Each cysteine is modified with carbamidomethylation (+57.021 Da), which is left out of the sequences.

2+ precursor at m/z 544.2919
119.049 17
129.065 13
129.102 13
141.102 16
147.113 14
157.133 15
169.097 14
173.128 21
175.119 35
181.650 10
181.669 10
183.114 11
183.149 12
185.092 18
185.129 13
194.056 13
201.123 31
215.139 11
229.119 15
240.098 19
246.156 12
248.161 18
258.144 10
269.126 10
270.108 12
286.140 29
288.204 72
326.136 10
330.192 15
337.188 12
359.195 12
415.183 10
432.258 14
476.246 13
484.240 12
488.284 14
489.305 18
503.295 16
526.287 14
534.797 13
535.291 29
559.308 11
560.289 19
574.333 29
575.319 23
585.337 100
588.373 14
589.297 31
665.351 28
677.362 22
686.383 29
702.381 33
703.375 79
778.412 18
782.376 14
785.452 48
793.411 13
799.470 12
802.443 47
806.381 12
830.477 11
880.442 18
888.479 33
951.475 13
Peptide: QASVLGEDIR, probability 90%; else DGLVEASGALR, probability 5%
Another sequence also explains some of the peaks.
Mods: none
Elemental formula: C45H78N14O17
Intensity explained: 22%
Ions assigned, assuming the first: 175.119 y1, 258.144 int ASV, 269.126 b3-H2O, 270.108 b3-NH3, 288.204 y2, 415.183 int LGED, 535.291 precursor-H2O 2+, 589.297 y5, 702.381 y6, 782.376 b8-H2O, 888.479 y8
Probable co-eluting peptide: EVDVAPAASGAPHAAGGR, 3+, precursor 544.94. Ions: 229.119 b2, 665.351 y7, 793.411 y9, 880.442 y10, 951.475 y11

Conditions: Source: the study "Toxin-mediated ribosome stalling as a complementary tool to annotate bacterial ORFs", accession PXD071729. The sample originates from Mycobacterium tuberculosis H37Rv. Protease: trypsin. The peptides were measured on Orbitrap Eclipse.